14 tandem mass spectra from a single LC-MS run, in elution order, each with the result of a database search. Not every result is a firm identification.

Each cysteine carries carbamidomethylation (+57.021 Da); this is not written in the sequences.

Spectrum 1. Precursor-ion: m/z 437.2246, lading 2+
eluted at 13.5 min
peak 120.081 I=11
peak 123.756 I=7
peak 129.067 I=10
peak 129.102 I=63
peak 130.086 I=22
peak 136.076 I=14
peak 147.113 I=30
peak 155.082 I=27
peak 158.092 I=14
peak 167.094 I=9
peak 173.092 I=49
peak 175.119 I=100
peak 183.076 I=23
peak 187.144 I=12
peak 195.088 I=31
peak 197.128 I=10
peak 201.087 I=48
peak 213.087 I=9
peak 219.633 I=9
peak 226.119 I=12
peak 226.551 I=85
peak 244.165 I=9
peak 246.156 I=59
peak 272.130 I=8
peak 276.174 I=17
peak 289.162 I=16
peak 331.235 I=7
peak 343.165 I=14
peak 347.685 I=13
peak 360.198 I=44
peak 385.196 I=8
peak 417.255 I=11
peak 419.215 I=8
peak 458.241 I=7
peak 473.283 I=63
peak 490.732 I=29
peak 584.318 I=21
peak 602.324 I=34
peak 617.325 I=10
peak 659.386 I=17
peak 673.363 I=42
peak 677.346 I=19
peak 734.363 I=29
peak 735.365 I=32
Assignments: y1 +R (175.119) | y2 +N (289.162) | y3 +A (360.198) | y4 +L (473.283) | y5 +E (602.324) | y6 +A (673.363) | b2 +EA (201.087) | y1-NH3 (158.092) | y5-H2O (584.318) | b2-H2O (183.076) | a2 (173.092)
Putative IDs: {"EAAELANR": "98%"}

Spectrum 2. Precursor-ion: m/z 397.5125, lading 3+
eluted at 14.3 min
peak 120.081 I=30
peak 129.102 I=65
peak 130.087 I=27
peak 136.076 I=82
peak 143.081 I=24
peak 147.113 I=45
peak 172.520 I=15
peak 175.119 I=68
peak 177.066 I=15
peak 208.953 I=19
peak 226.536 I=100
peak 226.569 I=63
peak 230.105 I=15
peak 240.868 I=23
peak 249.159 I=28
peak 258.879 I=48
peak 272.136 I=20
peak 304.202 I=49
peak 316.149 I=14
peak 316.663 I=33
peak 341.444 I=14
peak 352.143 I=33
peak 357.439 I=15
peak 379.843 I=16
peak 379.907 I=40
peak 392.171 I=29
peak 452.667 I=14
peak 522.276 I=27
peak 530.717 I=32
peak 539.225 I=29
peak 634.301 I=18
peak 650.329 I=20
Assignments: -
Putative IDs: none found

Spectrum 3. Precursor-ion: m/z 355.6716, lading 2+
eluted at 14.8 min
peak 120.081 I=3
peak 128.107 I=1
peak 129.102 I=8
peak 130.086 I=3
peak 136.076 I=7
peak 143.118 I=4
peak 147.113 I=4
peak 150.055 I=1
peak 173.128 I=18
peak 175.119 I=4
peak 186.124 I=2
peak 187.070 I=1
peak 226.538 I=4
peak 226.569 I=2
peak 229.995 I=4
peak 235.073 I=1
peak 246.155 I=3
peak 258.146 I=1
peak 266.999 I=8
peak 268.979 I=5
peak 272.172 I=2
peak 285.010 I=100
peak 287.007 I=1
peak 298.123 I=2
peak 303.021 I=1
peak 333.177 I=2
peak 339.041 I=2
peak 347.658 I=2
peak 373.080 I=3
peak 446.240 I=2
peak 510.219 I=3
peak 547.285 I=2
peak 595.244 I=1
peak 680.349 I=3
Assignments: -
Putative IDs: unknown

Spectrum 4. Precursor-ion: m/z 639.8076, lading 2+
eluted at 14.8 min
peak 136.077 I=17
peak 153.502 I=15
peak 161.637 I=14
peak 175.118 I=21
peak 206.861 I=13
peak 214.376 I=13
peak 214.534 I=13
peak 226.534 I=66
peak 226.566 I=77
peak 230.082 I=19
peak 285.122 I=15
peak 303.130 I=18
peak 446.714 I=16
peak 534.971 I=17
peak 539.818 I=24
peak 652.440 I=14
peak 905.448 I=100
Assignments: y1 +R (175.118) | y8 (905.448) | b3 +STN (303.130) | b3-H2O (285.122) | Y immonium (136.077)
Putative IDs: {"STNAPSQSPAYR": "80%"}

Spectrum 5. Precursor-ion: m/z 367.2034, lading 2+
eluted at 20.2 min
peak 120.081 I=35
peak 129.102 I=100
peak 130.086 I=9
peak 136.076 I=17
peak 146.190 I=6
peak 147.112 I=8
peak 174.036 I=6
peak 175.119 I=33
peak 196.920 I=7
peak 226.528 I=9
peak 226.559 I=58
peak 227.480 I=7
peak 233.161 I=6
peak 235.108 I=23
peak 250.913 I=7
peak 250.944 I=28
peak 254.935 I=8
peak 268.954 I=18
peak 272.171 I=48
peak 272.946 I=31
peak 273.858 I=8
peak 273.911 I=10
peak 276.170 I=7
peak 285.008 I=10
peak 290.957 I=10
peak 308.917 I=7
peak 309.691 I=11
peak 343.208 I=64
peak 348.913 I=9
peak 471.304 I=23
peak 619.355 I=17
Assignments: -
Putative IDs: no confident match

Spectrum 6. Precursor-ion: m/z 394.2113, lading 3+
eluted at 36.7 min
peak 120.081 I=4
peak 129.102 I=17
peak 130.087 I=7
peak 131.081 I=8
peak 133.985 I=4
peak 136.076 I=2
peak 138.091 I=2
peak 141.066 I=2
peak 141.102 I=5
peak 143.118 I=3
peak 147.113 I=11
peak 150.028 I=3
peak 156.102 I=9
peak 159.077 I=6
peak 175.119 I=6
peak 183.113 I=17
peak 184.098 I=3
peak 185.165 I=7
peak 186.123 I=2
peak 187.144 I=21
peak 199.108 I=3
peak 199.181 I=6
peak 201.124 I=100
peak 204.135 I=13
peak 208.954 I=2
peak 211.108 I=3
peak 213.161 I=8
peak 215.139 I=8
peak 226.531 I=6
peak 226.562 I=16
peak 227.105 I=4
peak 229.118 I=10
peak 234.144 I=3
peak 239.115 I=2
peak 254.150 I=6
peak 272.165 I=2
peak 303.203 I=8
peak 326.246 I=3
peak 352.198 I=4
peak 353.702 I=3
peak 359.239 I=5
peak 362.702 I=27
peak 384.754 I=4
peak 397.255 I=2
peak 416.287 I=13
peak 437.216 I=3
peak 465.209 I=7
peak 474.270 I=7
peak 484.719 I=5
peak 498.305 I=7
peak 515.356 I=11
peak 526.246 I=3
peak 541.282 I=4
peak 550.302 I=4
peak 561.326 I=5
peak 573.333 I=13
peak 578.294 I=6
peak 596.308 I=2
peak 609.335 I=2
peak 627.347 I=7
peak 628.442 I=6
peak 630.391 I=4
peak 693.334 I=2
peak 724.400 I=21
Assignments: -
Putative IDs: no confident match

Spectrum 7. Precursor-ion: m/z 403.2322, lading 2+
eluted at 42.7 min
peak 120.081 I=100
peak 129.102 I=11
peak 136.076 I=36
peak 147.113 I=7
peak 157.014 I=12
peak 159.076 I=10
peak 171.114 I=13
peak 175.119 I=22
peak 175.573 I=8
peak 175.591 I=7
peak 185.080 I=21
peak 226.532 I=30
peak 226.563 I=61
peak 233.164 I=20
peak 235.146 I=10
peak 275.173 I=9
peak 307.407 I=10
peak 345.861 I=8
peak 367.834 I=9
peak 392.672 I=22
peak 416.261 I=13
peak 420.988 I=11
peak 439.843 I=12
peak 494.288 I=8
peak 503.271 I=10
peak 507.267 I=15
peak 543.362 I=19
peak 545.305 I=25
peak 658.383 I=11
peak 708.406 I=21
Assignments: y1 +R (175.119) | y4 +GIA (416.261) | y5 +E (545.305) | y6 +L (658.383) | a2 (233.164) | F immonium (120.081)
Putative IDs: {"FLEGIAR": "70%", "FLEGLAR": "10%"}
Leucine and isoleucine cannot be told apart here.

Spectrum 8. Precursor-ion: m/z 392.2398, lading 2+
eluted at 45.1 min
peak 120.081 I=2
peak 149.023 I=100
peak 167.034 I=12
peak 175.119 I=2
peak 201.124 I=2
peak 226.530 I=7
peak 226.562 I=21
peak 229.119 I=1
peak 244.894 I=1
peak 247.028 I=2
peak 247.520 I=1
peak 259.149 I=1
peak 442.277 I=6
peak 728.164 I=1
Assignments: y1 +R (175.119) | y4 +PGL (442.277) | b2 +EV (229.119) | a2 (201.124)
Putative IDs: {"EVIPGLR": "55%"}

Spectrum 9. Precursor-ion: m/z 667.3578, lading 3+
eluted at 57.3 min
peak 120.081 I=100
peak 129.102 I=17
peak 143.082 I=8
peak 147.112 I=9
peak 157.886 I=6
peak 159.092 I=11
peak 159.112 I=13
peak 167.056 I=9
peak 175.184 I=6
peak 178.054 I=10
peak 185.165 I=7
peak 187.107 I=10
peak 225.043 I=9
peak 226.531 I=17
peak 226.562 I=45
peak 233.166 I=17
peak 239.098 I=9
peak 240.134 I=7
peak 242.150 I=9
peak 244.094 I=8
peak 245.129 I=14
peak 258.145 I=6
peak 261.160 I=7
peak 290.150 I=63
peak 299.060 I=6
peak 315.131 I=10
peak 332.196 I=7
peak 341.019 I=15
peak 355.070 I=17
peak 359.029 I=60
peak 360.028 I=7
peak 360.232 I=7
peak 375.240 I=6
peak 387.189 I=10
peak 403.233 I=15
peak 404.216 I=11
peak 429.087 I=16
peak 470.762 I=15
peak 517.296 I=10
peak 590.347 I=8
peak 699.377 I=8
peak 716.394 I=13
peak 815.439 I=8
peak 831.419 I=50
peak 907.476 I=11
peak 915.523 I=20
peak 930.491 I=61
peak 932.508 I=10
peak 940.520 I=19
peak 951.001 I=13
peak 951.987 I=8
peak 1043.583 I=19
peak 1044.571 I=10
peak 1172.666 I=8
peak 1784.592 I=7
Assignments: y1 +K (147.112) | y6 (590.347) | y9 +PLD (915.523) | y11 +EK (1172.666) | y17^2 (907.476) | y18^2 +S (951.001) | b2 +VS (187.107) | y1-H2O (129.102) | a2 (159.112)
Putative IDs: {"VSGEDQLVEKPLDLASTAK": "90%"}
Likely interfering peptide: AAFLVDQAIQEK [z=2] - b2 (143.082) | b3 (290.150) | b4 (403.233) | y3 (404.216) | y4 (517.296) | y6 (716.394) | y7 (831.419) | y8 (930.491)

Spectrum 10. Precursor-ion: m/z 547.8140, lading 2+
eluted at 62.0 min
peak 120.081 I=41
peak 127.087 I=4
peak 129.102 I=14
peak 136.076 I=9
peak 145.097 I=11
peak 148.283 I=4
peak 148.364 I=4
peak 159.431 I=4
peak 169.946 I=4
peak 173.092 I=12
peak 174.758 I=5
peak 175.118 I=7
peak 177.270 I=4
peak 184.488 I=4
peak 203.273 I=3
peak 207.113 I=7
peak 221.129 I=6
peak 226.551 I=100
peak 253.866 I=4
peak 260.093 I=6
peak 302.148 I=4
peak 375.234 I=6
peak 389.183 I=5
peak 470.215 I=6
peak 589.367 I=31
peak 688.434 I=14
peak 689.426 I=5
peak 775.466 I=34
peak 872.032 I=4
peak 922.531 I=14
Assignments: y1 +R (175.118) | y3 +IS (375.234) | y5 +TL (589.367) | y6 +V (688.434) | y7 +S (775.466) | y8 +F (922.531) | b2 +AT (173.092) | b3-H2O (302.148) | b4-H2O (389.183) | a2 (145.097) | F immonium (120.081)
Putative IDs: {"ATFSVTLISR": "98%"}

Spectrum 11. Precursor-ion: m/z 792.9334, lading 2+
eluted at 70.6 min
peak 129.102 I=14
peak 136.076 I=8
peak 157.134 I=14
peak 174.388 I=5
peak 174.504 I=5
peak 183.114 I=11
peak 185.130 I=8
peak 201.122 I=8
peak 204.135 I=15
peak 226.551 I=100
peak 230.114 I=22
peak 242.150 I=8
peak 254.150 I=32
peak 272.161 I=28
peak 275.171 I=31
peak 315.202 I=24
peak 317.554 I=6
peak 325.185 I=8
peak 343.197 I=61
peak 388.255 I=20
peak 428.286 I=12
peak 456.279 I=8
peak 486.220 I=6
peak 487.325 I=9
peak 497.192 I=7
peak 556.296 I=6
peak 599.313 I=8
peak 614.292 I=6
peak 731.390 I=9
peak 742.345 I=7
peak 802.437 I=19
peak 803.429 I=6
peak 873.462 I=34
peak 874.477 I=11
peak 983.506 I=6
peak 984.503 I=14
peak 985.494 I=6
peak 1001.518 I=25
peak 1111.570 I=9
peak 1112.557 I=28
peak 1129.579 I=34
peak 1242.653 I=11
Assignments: -
Putative IDs: no peptide assigned

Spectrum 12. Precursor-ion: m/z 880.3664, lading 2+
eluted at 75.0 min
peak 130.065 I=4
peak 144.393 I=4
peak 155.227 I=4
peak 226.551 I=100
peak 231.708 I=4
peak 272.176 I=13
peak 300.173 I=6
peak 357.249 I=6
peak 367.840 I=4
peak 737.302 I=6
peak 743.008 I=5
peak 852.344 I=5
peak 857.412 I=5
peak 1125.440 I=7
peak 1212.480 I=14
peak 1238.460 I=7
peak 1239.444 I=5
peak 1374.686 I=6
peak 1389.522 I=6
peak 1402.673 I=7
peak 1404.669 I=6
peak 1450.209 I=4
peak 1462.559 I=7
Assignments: -
Putative IDs: not identified

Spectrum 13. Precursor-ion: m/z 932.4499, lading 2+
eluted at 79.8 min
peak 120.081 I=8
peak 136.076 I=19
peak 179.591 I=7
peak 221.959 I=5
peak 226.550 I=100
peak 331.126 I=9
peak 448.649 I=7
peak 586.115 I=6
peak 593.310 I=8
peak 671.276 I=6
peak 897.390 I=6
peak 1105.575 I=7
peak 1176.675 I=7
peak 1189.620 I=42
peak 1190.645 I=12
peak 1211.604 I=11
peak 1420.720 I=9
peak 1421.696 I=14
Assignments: -
Putative IDs: unassigned

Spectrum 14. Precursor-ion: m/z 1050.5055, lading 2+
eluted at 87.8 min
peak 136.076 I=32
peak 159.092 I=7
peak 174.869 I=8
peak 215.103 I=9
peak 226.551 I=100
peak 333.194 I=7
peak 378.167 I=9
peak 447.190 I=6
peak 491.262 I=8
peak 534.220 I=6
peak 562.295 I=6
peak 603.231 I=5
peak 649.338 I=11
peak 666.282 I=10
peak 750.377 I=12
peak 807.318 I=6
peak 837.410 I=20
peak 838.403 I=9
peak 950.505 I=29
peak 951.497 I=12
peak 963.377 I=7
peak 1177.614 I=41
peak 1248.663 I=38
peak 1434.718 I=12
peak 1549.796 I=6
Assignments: y10 (1177.614) | y11 +A (1248.663) | y13 +GE (1434.718) | b6 (666.282)
Putative IDs: {"FTGCSLGEAIKCATFNPAR": "60%"}

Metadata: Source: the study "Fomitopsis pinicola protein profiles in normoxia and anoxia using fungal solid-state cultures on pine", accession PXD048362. Sample from Fomitopsis pinicola. Digestion protease: trypsin. The peptides were measured on Orbitrap Exploris 480.